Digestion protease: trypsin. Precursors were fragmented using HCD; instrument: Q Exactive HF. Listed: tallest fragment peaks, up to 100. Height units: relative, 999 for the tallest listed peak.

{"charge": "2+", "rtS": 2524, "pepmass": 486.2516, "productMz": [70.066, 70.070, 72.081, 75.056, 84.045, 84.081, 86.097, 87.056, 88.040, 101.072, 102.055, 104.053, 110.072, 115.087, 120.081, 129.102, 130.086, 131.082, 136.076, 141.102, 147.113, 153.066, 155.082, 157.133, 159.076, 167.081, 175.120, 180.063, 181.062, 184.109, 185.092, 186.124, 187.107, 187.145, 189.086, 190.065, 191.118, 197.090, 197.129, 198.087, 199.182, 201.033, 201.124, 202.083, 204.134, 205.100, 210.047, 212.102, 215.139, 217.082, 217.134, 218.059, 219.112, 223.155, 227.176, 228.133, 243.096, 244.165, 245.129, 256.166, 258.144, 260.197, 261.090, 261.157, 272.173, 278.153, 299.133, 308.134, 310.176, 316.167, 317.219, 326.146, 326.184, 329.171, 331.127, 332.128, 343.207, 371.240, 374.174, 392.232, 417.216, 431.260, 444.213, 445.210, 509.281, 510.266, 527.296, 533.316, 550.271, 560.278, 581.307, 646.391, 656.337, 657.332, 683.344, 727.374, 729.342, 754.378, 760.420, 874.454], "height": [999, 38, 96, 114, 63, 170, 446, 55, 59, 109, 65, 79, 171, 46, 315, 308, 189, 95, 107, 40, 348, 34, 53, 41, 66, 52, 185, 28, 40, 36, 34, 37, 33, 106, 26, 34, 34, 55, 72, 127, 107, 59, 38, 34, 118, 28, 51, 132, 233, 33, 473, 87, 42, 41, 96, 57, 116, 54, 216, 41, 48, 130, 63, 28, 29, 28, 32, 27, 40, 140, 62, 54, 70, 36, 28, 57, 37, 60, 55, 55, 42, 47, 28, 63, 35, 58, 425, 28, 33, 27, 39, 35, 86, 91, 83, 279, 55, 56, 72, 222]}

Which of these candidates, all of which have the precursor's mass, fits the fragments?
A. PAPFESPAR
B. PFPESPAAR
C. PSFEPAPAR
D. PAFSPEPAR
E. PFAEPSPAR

Answer: E
Per candidate, the matched b and y ions number 3 for A, 4 for B, 4 for C, 5 for D and 8 for E.

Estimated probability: 0.99
Ions assigned:
70.066,imm. P
84.045,imm. E-H2O
102.055,imm. E
120.081,imm. F
175.120,y1
217.134,a2
245.129,b2
316.167,b3
326.184,y3-NH3
343.207,y3
417.216,a4
445.210,b4
509.281,y5-H2O
510.266,y5-NH3
527.296,y5
656.337,y6
727.374,y7